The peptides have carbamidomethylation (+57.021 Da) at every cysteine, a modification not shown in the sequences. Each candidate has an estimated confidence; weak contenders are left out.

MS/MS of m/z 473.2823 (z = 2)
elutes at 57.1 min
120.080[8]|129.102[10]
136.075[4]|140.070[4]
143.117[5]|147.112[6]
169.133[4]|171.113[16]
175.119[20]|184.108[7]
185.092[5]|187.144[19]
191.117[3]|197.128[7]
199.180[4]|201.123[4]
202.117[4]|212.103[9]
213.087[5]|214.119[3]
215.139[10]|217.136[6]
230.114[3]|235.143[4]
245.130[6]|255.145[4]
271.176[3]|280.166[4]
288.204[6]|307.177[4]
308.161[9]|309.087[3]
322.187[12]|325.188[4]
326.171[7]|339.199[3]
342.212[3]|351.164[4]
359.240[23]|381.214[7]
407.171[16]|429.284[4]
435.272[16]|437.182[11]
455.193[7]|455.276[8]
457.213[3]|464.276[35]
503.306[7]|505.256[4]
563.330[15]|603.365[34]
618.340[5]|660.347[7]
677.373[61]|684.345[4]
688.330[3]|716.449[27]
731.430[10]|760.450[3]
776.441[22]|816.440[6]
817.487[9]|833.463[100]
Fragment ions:
ion	m/z
p-H2O(2+)	464.276
y5	603.365
y6	716.449
y3	359.240
y1	175.119
b2-H2O	212.103
b3-NH3	326.171
y2	288.204
b2-NH3	213.087
b3-H2O	325.188
a2	202.117
b4-NH3	457.213
y2-NH3	271.176
b2	230.114
y3-NH3	342.212
Match: QTLMLALR, very high
Chemical formula: C41H76N12O11S | Calculated monoisotopic mass: 944.5477 Da | Matched intensity: 27% | Backbone bonds with an ion: 5 of 7

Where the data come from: Enzyme used for proteolysis: trypsin. Fragment spectra were generated by HCD and measured on LTQ Orbitrap.